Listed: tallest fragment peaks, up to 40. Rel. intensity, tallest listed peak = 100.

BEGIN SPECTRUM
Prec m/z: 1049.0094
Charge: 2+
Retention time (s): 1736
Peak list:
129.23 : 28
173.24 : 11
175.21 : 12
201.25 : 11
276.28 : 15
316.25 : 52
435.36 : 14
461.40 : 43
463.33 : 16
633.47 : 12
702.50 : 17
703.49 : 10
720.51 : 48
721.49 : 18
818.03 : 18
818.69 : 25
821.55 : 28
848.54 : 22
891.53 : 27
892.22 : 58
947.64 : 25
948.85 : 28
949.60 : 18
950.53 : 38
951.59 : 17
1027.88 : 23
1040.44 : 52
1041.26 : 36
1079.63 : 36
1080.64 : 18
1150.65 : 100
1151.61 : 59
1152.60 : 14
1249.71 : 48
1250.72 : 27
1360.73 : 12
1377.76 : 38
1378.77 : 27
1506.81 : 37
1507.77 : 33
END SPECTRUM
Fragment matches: 173.24 a2, 175.21 y1, 201.25 b2, 316.25 b3, 435.36 a4, 461.40 y4, 463.33 b4, 633.47 y6, 702.50 b6-H2O or y7-H2O, 720.51 y7 or b6, 818.03 y15^2, 821.55 y8, 848.54 b7, 891.53 y16^2, 947.64 b8, 950.53 y9, 951.59 y9 isotope, 1040.44 parent-H2O^2, 1079.63 y10, 1080.64 y10 isotope, 1150.65 y11, 1151.61 y11 isotope, 1249.71 y12, 1250.72 y12 isotope, 1360.73 b12-NH3 or y13-NH3, 1377.76 y13, 1378.77 y13 isotope, 1506.81 y14, 1507.77 y14 isotope
ID: SLDFKEQVAEETSGDSKAR
Assignment confidence: 99%
Alternatives: -
PTMs: none | Chemical formula: C87H141N25O35 | Calculated monoisotopic mass: 2096.0022 Da | Precursor mass error: +1.0 ppm | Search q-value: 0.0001 | Source protein: Replication factor C subunit 1 (RFC1, P35251) | Organism: Homo sapiens | Precursor neutral mass: 2096.004 Da

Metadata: Taxon: Homo sapiens. Sample details: strain: HEK293T; material: cells; extract: GFP-Trap immunoprecipitate, on-bead tryptic digest. The digestion used trypsin. Fragment spectra were generated by HCD and measured on Orbitrap Fusion. Fragment tolerance: 0.5 m/z.